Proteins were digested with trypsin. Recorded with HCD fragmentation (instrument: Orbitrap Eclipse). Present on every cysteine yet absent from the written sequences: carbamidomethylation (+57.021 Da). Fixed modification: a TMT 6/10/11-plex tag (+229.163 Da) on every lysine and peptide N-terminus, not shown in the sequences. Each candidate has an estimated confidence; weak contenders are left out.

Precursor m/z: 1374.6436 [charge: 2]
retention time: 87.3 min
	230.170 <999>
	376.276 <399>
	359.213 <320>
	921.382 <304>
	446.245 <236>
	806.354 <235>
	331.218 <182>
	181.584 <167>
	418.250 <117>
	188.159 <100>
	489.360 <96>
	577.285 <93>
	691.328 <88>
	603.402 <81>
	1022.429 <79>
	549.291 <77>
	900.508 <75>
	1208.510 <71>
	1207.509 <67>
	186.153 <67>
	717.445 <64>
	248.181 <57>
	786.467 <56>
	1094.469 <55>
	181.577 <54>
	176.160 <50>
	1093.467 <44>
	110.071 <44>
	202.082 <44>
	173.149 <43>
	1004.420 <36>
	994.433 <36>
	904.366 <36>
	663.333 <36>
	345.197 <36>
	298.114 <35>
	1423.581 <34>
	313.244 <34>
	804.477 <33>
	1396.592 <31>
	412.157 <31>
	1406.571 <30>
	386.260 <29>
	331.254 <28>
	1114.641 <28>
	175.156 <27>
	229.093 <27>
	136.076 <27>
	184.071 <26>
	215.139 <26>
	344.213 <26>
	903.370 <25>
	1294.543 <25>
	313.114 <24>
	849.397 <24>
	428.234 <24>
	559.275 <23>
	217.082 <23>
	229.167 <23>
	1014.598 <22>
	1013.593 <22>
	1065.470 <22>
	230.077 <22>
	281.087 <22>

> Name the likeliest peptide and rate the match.
ESMNDDTANSEITLNS[Phospho]NNIK (0.95)

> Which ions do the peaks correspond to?
376.276 y1, 489.360 y2, 603.402 y3, 717.445 y4, 359.213 b1, 446.245 b2, 577.285 b3, 691.328 b4, 806.354 b5, 921.382 b6, 1022.429 b7, 1093.467 b8, 1207.509 b9, 1294.543 b10, 1423.581 b11, 786.467 y5-98, 900.508 y6-98, 1013.593 y7-98, 1114.641 y8-98, 428.234 b2-18, 559.275 b3-18, 903.370 b6-18, 1004.420 b7-18, 331.218 a1, 418.250 a2, 549.291 a3, 663.333 a4, 994.433 a7, 1065.470 a8, 184.071 internal-NS-18, 202.082 internal-NS, 215.139 internal-IT, 217.082 internal-DT, 229.093 internal-NN, 230.077 internal-ND, 230.170 cleaved tag, 1014.598 y7-98 isotope, 1094.469 b8 isotope, 1208.510 b9 isotope

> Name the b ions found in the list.
b1, b2, b3, b4, b5, b6, b7, b8, b9, b10 and b11.

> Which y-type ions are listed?
y1, y2, y3 and y4.

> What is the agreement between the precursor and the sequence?
Calculation gives m/z 1374.6436, hence an error of 0.0 ppm.

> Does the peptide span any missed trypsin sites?
Zero missed sites.